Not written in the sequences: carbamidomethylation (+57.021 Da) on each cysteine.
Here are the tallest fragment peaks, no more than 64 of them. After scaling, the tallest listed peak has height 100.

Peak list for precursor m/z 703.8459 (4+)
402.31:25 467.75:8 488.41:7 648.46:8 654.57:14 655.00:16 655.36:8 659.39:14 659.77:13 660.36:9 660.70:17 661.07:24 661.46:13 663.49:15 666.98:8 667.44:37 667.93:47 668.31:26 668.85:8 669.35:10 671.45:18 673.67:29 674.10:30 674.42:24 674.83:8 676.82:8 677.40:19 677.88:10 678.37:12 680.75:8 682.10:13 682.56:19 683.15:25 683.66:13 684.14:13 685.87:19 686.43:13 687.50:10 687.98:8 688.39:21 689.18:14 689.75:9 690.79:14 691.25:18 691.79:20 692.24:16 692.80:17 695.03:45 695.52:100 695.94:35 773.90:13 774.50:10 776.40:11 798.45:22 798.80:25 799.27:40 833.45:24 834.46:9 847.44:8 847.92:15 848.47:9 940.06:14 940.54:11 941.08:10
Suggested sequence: AGPFGQLFRPDNFVFGQTGAGNNW[Oxidation]AK
Chance of being right: 35%
Precursor neutral mass: 2811.354 Da
Annotated peaks: 467.75: y(9)^2+; 648.46: y(5); 671.45: b(7); 773.90: b(14)^2+; 776.40: y(7); 833.45: y(8); 834.46: y(8) 13C; 847.44: b(15)^2+; 940.06: b(17)^2+

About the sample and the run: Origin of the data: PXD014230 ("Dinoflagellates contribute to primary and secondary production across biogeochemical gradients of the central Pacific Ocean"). The sample: organism: marine plankton community; material: particulate biomass on filter; setting: 300 m depth; station: 5. The peptides result from digestion with trypsin. Recorded on Orbitrap Fusion. Fragment masses are of low resolution, good to about 0.5 m/z.